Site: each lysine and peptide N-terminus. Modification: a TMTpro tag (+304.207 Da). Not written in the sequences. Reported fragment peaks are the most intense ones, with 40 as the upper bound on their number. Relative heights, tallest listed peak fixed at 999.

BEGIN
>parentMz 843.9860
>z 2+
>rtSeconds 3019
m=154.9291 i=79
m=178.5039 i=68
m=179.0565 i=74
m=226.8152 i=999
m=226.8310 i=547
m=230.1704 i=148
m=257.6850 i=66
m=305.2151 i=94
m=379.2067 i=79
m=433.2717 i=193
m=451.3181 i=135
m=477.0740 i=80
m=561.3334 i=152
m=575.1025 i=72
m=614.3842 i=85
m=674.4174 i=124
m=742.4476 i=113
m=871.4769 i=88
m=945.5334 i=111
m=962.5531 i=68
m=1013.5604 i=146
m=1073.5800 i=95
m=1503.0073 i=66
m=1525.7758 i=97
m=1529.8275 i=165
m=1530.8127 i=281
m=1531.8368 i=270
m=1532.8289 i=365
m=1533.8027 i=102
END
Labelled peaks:
b1	433.27
b2	561.33
y6	1013.56
y1	451.32
b3	674.42
y3	742.45
b6	945.53
b7	1073.58
whole tag	305.22
y4	871.48
y2	614.38
Putative peptide: QQLAAEQYK
Probability correct: 99%
Modified residues: only the fixed ones | Chemical formula: C63[13C]14H125N15[15N]4O22 | Monoisotopic mass: 1685.9598 Da | Cleavages seen: 7 of 8 | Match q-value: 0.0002 | Observed mass: 1685.957 Da | Residues whose order the peaks leave open: none

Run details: Proteolysis: trypsin. The peptides were measured on Orbitrap Fusion Lumos.